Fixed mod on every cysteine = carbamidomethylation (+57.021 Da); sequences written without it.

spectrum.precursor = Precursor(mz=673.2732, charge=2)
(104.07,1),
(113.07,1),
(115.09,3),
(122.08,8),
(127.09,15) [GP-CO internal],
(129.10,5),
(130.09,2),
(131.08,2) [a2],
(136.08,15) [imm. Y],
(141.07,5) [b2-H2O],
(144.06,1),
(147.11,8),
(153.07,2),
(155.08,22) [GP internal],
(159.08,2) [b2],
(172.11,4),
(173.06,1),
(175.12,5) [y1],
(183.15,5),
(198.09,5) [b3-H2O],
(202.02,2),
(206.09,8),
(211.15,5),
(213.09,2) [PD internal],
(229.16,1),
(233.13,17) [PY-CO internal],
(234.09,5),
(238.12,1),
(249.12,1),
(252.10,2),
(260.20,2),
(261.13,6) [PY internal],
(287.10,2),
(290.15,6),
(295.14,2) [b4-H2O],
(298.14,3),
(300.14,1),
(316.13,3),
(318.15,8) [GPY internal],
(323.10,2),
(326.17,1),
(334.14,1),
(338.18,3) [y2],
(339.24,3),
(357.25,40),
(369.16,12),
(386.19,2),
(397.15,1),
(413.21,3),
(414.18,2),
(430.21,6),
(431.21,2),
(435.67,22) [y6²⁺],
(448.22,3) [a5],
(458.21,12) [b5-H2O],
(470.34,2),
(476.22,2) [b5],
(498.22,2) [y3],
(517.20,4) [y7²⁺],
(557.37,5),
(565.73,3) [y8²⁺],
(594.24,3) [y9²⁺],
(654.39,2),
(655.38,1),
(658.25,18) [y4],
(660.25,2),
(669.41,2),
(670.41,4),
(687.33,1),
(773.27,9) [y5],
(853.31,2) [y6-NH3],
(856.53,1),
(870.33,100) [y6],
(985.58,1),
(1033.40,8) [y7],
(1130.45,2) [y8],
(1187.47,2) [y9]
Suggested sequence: GTGPYPDCCYR (confidence 99%)
Calculated monoisotopic mass: 1344.5227 Da
Protein match: Secreted salivary gland peptide, putative (8030572, B7PS56)
Protein positions: 87-97
Protein's organism: Ixodes scapularis
Order not shown by the fragments: G1-T2

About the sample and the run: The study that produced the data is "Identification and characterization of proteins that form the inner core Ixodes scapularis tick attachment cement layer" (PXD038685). The study covers Ixodes scapularis and Oryctolagus cuniculus. Sample conditions: extract: urea protein extract, trypsin digest. The peptides come from proteins digested with trypsin. Recorded on Q Exactive HF.